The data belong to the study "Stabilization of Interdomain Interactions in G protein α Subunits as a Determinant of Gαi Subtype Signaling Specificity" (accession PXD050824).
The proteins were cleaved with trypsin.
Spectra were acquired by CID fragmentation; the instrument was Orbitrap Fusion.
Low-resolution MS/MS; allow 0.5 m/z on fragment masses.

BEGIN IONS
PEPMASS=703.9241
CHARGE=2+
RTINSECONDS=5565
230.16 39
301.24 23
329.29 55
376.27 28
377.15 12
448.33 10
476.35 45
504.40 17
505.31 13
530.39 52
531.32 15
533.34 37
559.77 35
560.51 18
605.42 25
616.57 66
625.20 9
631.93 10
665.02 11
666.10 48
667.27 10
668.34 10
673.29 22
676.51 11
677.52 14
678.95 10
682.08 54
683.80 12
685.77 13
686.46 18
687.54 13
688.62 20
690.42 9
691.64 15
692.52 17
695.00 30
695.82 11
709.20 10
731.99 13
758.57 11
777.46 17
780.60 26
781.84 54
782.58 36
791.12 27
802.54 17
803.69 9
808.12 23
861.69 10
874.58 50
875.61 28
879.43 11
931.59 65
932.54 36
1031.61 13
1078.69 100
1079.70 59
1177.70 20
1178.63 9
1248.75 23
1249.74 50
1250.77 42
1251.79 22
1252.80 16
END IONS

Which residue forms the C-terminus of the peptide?
Lysine, written K.

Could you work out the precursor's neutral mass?
1405.834 Da; that is (m/z − 1.00728) times 2.

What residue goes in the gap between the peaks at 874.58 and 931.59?
Measured gap 57.01 versus residue mass 57.02: a match to glycine (G).

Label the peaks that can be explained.
376.27 = y1 +K[TMT6plex] | 504.40 = y2 +Q | 605.42 = y3 +T | 777.46 = y5 +AT | 874.58 = y6 +P | 931.59 = y7 +G | 1078.69 = y8 +F | 329.29 = b1 +[TMT6plex]-V | 476.35 = b2 +F | 533.34 = b3 +G | 802.54 = b6 +PAT | 1031.61 = b8 +TQ | 301.24 = a1 | 448.33 = a2 | 695.00 = precursor-H2O²⁺ | 803.69 = b6 13C | 875.61 = y6 13C | 932.54 = y7 13C | 1079.70 = y8 13C

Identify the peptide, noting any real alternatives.
[TMT6plex]-VFGPATTQK[TMT6plex]
Probability correct: 0.99